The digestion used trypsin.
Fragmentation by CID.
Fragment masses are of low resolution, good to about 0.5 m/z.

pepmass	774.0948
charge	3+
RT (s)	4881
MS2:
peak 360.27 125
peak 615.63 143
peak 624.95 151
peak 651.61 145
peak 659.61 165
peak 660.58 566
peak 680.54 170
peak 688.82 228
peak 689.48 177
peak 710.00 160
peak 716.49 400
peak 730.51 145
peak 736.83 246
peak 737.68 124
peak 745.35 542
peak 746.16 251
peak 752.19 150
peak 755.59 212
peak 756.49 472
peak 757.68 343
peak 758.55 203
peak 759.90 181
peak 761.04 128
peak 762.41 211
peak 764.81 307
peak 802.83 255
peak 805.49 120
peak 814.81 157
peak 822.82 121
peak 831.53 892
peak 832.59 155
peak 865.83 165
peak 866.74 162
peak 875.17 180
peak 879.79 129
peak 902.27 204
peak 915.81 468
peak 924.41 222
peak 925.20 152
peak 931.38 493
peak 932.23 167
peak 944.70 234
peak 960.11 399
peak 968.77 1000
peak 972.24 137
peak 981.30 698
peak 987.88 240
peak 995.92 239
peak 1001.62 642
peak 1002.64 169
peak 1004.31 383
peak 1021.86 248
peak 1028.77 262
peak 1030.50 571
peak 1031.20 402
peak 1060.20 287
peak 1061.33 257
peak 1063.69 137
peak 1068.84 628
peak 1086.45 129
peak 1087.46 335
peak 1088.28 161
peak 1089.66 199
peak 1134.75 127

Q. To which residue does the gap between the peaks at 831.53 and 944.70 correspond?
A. The match is leucine or isoleucine (L/I): gap 113.17, residue mass 113.08.

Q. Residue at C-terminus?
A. Lysine [K].

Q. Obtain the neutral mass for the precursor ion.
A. Multiplying (m/z − 1.00728) by 3 gives a neutral mass of 2319.263 Da.

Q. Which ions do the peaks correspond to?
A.
360.27  y3+
624.95  b12++
659.61  y6+
660.58  b13++
688.82  b14++
716.49  y7+
745.35  b15++
802.83  b16++
831.53  y8+
832.59  y8+ isotope
875.17  b18++
924.41  b19++
944.70  y9+
968.77  y19++
972.24  b20-H2O++
981.30  b20++
1001.62  y10+
1002.64  y10+ isotope
1004.31  y20++
1030.50  b21++
1063.69  b10+
1068.84  y21++
1087.46  b22++
1134.75  b11+

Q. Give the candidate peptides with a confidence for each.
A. {"ALEAPLFHIAANAGLDGSVIVNK": "99%"}

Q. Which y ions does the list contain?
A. y3, y6, y7, y8, y9, y10, y19, y20 and y21.

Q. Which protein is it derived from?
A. Chaperonin GroEL (groEL, A0A1M5YVS5, Butyrivibrio fibrisolvens), residues 445 to 467.

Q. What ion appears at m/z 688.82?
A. m/z 688.82 is identified as b14++, representing the first 14 residues (ALEAPLFHIAANAG), charge 2+.

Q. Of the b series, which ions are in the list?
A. b10, b11, b12, b13, b14, b15, b16, b18, b19, b20, b21 and b22.